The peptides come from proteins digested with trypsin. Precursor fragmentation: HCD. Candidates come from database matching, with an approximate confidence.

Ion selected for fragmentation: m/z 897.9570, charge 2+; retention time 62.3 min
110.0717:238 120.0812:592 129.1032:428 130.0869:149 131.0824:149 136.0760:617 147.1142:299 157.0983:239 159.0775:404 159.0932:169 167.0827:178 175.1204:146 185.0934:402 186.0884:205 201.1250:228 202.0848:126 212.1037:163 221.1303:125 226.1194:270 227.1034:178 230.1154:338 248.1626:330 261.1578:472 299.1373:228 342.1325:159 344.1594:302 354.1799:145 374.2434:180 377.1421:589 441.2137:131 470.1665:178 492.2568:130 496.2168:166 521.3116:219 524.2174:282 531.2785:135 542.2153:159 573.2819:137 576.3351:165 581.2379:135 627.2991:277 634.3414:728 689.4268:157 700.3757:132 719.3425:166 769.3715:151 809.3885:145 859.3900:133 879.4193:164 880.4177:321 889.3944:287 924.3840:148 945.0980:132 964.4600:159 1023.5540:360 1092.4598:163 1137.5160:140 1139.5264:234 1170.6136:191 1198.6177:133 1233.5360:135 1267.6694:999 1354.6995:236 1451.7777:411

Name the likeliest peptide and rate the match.
1) SAANPSPFGNYLNTITK	near certain, 99%

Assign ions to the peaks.
120.08	imm(F)
129.10	y(1)-H2O
130.09	y(1)-NH3
131.08	a(2)
136.08	imm(Y)
147.11	y(1)
157.10	internal PS-CO
159.08	b(2)
167.08	internal PS-H2O
185.09	internal PS
186.09	internal AN
212.10	b(3)-H2O
230.12	b(3)
248.16	y(2)
299.14	internal NPS
344.16	b(4)
354.18	internal AANP
441.21	b(5)
576.34	y(5)
634.34	y(11)^2
689.43	y(6)
1023.55	y(9)
1170.61	y(10)
1267.67	y(11)
1354.70	y(12)
1451.78	y(13)